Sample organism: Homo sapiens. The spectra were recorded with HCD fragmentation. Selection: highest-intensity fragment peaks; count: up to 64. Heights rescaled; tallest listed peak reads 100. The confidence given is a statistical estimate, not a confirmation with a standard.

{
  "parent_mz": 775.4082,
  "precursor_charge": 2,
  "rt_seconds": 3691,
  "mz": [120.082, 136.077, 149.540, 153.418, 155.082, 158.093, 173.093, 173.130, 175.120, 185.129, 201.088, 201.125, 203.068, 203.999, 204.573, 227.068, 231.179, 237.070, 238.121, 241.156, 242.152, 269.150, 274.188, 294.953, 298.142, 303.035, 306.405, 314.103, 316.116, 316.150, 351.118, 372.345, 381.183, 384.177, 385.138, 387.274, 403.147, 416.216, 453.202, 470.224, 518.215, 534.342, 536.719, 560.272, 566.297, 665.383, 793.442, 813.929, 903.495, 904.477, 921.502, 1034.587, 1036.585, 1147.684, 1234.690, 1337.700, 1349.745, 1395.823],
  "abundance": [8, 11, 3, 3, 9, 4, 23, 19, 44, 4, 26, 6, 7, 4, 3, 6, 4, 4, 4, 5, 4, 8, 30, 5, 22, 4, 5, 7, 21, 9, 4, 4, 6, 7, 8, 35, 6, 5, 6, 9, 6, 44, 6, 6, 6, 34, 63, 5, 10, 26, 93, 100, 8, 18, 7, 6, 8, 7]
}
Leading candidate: AEDSLLQQMFIVR
Conf.: 99%
Modified residues: none
Precursor mass error: +3.1 ppm
Bond coverage: 11 of 12
Residues the ladder does not order: A1-E2
Ion assignments: 175.120: y1, 274.188: y2, 387.274: y3, 534.342: y4, 665.383: y5, 793.442: y6, 921.502: y7, 1034.587: y8, 201.088: b2, 316.116: b3, 403.147: b4, 158.093: y1-NH3, 904.477: y7-NH3, 385.138: b4-H2O, 173.093: a2, 173.130: internal SL-CO, 201.125: internal SL, 203.068: internal DS, 242.152: internal LQ, 298.142: internal DSL-H2O, 316.150: internal DSL, 120.082: imm. F